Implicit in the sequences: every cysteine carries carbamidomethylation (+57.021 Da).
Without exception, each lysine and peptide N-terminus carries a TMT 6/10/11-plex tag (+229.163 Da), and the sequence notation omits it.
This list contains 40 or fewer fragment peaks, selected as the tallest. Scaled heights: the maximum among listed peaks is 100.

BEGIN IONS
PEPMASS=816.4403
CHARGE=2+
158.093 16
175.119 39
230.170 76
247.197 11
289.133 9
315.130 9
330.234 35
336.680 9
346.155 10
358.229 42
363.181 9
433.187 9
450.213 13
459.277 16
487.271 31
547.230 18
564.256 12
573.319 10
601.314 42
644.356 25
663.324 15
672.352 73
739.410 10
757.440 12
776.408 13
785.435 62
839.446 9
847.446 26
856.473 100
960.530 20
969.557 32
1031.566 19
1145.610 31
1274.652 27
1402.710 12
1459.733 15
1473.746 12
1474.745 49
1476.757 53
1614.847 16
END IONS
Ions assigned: 175.12 is y1 +R | 363.18 is y3 +GM | 450.21 is y4 +S | 564.26 is y5 +N | 663.32 is y6 +V | 776.41 is y7 +I | 847.45 is y8 +A | 960.53 is y9 +L | 1031.57 is y10 +A | 1145.61 is y11 +N | 1274.65 is y12 +E | 358.23 is b1 +Q | 487.27 is b2 +E | 601.31 is b3 +N | 672.35 is b4 +A | 785.44 is b5 +L | 856.47 is b6 +A | 969.56 is b7 +I | 158.09 is y1-NH3 | 289.13 is y2-NH3 | 346.16 is y3-NH3 | 433.19 is y4-NH3 | 547.23 is y5-NH3 | 839.45 is b6-NH3 | 330.23 is a1 | 459.28 is a2 | 644.36 is a4 | 757.44 is a5 | 315.13 is ENA internal | 230.17 is tag ion
Likeliest peptide: QENALAIVNSGMR
Est. probability: 0.99
PTMs: only the fixed ones
Theoretical neutral mass: 1630.8664 Da
Precursor error: -0.2 ppm
Explained intensity: 81%
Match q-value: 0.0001
Source protein: Aldehyde oxidase (AOX1, Q06278)
Residues: 434-446
Protein's organism: Homo sapiens
Neutral mass: 1630.866 Da

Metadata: The origin of the sample is Homo sapiens. Secretomes dried, processed by SP3, digested with trypsin/LysC, TMT-labelled, pooled, high-pH reversed-phase fractionated into 8 fractions; nanoLC C18 50 cm, DDA on Q Exactive Plus or Orbitrap Fusion Lumos. The sample: material: secretome (cell culture supernatant). Proteolysis was carried out with trypsin.